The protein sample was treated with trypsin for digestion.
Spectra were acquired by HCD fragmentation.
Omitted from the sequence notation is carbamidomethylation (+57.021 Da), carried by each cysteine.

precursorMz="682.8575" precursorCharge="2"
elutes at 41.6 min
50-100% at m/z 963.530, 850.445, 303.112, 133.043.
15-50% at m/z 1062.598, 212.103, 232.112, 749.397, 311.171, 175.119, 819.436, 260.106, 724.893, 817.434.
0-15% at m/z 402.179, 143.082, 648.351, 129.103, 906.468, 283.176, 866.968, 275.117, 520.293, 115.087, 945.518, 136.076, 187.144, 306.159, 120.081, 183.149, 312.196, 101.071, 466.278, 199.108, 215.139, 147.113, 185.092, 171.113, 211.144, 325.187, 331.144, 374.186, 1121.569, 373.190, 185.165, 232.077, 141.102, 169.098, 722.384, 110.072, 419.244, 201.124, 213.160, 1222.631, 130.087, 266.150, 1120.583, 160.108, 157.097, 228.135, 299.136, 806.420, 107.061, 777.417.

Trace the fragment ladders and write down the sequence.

Precursor: m/z 682.8575; charge: 2+; neutral mass: 1363.700 Da.

y ladder as read from the C-terminus, with water plus a proton (19.018) as the base:
y1 175.119: +156.101 = R
y2 306.159: +131.040 = M
y3 419.244: +113.085 = L/I
y4 520.293: +101.049 = T
y5 648.351: +128.058 = Q
y6 749.397: +101.046 = T
y7 850.445: +101.048 = T
y8 963.530: +113.085 = L/I
y9 1062.598: +99.068 = V
y10 1222.631: +160.033 = C(+57.02)
Last y ion to MH+: 142.08 = possibly A + A

Reading from the N-terminal end, the b series starts at a proton (1.007):
b2 143.082: +142.075 = possibly A + A
b3 303.112: +160.030 = C(+57.02)
b4 402.179: +99.067 = V

Sequence with mass gaps: [gap 142.075]CVLTTQTLMR. Each L may be isoleucine.

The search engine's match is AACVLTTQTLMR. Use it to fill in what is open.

The gap of 142.075 is AA, calculated 142.074.
Total: 1363.695 Da calculated, 1363.700 Da from the precursor.

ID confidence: 0.99
What each peak is: Q immonium = 101.071, a2 = 115.087, C(cam) immonium = 133.043, b2 = 143.082, y1 = 175.119, int. VL-CO = 185.165, int. LT-CO = 187.144, int. VL = 213.160, int. LT = 215.139, int. AC = 232.077, int. CV-CO = 232.112, int. CV = 260.106, a3 = 275.117, b3 = 303.112, y2 = 306.159, int. ACV = 331.144, int. CVL = 373.190, a4 = 374.186, b4 = 402.179, y3 = 419.244, y4 = 520.293, y5 = 648.351, y6 = 749.397, y7 = 850.445, y8-H2O = 945.518, y8 = 963.530, y9 = 1062.598, y10 = 1222.631